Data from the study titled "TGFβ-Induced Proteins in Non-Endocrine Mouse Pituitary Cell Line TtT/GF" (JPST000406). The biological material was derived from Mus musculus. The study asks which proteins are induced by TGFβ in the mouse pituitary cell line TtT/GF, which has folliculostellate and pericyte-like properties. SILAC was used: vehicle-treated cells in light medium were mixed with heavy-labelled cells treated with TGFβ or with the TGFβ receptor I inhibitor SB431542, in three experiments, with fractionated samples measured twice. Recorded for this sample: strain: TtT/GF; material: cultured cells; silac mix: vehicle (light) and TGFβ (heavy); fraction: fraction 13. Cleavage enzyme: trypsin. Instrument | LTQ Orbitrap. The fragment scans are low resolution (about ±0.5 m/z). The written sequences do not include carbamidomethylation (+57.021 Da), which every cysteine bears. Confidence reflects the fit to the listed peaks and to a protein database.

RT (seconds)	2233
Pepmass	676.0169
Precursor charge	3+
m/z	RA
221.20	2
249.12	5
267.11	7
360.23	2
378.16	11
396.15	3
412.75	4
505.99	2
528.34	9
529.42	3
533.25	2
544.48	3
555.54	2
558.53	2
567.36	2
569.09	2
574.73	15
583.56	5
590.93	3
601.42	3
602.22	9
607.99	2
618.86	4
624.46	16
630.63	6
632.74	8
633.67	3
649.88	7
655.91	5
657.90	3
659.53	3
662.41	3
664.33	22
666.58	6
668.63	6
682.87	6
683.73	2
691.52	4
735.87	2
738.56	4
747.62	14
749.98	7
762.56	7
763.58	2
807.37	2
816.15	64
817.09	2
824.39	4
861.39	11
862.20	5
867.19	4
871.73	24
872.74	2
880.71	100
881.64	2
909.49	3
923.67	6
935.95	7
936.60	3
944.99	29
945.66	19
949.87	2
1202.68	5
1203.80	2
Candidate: HEEHER(+6.02)PPFVAYPHLR(+6.02)
Estimated confidence: 0.99
Other candidates: none found
Mods: a heavy SILAC label on R6 and a heavy SILAC label on R16; Elemental formula: C80[13C]12H132N28O24; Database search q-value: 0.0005; Source protein: Cytochrome c oxidase subunit 6A1, mitochondrial (Cox6a1, P43024); Protein positions: 65-80; Protein's organism: Mus musculus; Stretches of unproven order: P7-F9, P13-H14
Ions assigned:
* 249.12 = b2-H2O
* 267.11 = b2
* 378.16 = b3-H2O
* 396.15 = b3
* 412.75 = b6^2
* 528.34 = y4
* 529.42 = y4 M+1
* 533.25 = b4
* 574.73 = b9-NH3^2 or b9-H2O^2
* 583.56 = b9^2
* 602.22 = y10^2
* 632.74 = b10^2
* 662.41 = b5
* 668.63 = b11^2
* 682.87 = y11^2
* 691.52 = y5
* 747.62 = y12^2
* 749.98 = b12^2
* 762.56 = y6
* 763.58 = y6 M+1
* 816.15 = y13^2
* 824.39 = b6
* 861.39 = y7
* 862.20 = y7 M+1
* 867.19 = b14^2
* 871.73 = y14-H2O^2
* 880.71 = y14^2
* 923.67 = b15^2
* 944.99 = y15^2
* 1202.68 = y10
* 1203.80 = y10 M+1